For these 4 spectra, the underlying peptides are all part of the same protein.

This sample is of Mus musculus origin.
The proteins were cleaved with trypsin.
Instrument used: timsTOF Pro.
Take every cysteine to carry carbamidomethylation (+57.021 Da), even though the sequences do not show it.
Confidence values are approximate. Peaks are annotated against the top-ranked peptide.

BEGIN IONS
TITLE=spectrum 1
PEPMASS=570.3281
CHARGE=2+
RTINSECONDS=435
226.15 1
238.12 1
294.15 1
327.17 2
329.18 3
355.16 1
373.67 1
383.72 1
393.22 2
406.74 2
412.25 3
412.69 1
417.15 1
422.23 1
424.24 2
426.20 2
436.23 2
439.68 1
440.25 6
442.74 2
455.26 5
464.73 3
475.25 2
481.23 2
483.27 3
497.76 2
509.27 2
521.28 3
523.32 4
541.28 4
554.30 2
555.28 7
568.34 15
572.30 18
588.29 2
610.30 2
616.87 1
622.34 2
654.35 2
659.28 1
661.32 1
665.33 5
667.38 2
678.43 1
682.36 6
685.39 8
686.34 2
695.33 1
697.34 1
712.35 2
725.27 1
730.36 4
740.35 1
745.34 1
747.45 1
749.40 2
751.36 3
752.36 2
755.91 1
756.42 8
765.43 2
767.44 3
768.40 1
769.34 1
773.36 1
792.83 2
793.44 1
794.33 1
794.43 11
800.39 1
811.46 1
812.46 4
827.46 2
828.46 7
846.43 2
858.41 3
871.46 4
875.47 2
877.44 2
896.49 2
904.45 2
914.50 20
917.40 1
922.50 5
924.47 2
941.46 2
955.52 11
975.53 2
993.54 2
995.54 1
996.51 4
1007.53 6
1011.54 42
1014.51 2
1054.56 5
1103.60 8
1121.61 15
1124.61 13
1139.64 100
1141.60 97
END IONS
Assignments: 475.25 is y4+ | 572.30 is y5+ +P | 685.39 is y6+ +L | 756.42 is y7+ +A | 827.46 is y8+ +A | 914.50 is y9+ +S | 1011.54 is y10+ +P | 226.15 is b2+ +KP | 455.26 is b5+ +SAA | 568.34 is b6+ +L | 794.43 is b8+ +PE | 922.50 is b9+ +Q | 993.54 is b10+ +A | 329.18 is y3-NH3+ | 554.30 is y5-H2O+ | 555.28 is y5-NH3+ | 667.38 is y6-H2O+ | 896.49 is y9-H2O+ | 497.76 is y10-NH3++ | 975.53 is b10-H2O+ | 1139.64 is prec+ | 327.17 is internal-PSAA | 355.16 is internal-PEQ | 426.20 is internal-PEQA
Hits:
1. KPSAALPEQAK, 99%

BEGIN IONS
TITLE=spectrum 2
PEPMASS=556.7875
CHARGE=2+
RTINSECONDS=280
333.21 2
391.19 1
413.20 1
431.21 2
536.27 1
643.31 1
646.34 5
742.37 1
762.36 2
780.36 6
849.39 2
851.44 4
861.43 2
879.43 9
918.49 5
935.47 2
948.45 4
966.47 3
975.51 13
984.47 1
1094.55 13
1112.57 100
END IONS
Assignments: 333.21 is y3+ +VSK | 646.34 is y6+ +PTD | 918.49 is y9+ +GSK | 975.51 is y10+ +G | 780.36 is b8+ | 879.43 is b9+ +V | 966.47 is b10+ +S | 431.21 is y4-NH3+ | 762.36 is b8-H2O+ | 861.43 is b9-H2O+ | 948.45 is b10-H2O+ | 851.44 is a9+ | 1112.57 is prec+
Hits:
1. HGGSKPTDVSK, 99%

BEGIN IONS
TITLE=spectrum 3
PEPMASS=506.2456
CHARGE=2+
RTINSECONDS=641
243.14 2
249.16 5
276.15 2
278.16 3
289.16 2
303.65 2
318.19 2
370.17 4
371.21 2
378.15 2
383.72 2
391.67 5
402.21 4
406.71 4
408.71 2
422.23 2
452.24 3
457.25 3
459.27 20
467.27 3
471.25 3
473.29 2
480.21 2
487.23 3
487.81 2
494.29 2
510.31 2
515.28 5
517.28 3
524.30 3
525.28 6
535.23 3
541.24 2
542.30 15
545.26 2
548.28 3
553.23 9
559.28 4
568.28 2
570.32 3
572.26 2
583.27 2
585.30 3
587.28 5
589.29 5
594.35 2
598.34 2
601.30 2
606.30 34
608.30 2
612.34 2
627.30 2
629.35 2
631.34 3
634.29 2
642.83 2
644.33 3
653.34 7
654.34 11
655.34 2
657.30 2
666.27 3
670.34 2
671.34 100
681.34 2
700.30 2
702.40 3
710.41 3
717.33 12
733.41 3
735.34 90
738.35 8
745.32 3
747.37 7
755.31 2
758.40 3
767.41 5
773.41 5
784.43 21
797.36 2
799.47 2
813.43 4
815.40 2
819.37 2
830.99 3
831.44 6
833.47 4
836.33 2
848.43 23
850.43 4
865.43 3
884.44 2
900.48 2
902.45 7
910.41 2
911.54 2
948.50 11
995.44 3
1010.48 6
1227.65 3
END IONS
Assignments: 289.16 is y2+ +NR | 459.27 is y4+ +GI | 606.30 is y5+ +M(ox) | 303.65 is y5++ | 735.34 is y6+ +E | 848.43 is y7+ +L | 553.23 is b4+ | 542.30 is y5-CH4SO+ | 589.29 is y5-NH3+ | 671.34 is y6-CH4SO+ | 717.33 is y6-H2O+ | 784.43 is y7-CH4SO+ | 535.23 is b4-H2O+ | 819.37 is b7-H2O+ | 249.16 is a2+
Hits:
1. YLEM(ox)GINR, 95%

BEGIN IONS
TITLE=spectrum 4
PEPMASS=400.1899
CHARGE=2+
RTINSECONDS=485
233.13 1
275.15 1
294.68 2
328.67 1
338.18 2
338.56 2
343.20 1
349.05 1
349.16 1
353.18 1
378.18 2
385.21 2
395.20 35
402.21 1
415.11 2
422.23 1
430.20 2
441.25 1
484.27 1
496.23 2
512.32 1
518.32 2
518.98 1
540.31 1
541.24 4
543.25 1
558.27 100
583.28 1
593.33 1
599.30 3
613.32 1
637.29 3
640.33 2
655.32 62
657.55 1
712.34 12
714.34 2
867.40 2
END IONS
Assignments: 338.18 is y2+ +YR | 395.20 is y3+ +G | 558.27 is y4+ +Y | 655.32 is y5+ +P | 712.34 is y6+ +G | 378.18 is y3-NH3+ | 541.24 is y4-NH3+
Hits:
1. SGPYGYR, 99%

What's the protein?
Protein piccolo (Pclo, Q9QYX7).